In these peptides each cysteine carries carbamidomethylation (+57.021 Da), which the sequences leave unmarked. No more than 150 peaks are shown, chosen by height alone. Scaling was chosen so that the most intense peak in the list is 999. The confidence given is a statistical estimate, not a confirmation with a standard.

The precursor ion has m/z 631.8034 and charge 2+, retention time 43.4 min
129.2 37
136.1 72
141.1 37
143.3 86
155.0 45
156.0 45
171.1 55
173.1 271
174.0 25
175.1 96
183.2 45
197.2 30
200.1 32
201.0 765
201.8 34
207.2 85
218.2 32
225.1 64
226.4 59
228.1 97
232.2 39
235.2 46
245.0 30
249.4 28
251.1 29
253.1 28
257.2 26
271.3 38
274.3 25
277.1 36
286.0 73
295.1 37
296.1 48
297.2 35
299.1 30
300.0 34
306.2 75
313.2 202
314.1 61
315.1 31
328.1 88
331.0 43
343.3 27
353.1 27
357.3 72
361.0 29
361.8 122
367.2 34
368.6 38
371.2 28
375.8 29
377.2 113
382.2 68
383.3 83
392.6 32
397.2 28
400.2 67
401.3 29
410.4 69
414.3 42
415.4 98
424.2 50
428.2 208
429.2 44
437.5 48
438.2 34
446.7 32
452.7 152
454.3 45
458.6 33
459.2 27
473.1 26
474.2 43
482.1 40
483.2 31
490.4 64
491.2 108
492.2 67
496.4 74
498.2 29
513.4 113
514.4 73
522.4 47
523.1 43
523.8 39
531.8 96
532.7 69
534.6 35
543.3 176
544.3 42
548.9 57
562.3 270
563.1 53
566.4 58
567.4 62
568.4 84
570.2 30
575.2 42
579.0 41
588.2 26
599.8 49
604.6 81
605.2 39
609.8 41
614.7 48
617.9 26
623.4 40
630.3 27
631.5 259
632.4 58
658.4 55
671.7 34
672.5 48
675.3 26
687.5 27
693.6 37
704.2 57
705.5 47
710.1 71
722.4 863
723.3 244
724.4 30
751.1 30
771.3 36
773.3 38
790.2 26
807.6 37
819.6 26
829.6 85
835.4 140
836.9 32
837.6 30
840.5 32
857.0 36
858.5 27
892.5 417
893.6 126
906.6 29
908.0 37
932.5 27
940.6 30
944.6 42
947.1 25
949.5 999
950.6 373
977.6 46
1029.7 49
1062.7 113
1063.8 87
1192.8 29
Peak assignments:
175.1 y1 +R
306.2 y2 +M
377.2 y3 +A
491.2 y4 +N
562.3 y5 +A
722.4 y6 +C
361.8 y6++
835.4 y7 +I
892.5 y8 +G
949.5 y9 +G
1062.7 y10 +I
531.8 y10++
201.0 b2 +AE
371.2 b4 +IG
428.2 b5 +G
183.2 b2-H2O
296.1 b3-H2O
173.1 a2
400.2 a5
513.4 a6
429.2 b5 iso1
723.3 y6 iso1
893.6 y8 iso1
950.6 y9 iso1
1063.8 y10 iso1
Candidate peptides:
#1 AEIGGICANAMR (confident, 99%)
Formula: C50H87N17O17S2; Monoisotopic mass: 1261.5907 Da; Precursor error: +1.2 ppm; Share of listed intensity explained: 49%; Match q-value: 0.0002; Precursor neutral mass: 1261.592 Da; Residues the ladder does not order: A1-E2

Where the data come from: The sample analysed here came from Methylorubrum extorquens PA1. Digestion of the proteins employed trypsin. Setup: Orbitrap Fusion, HCD. Fragment m/z values are accurate only to about 0.5.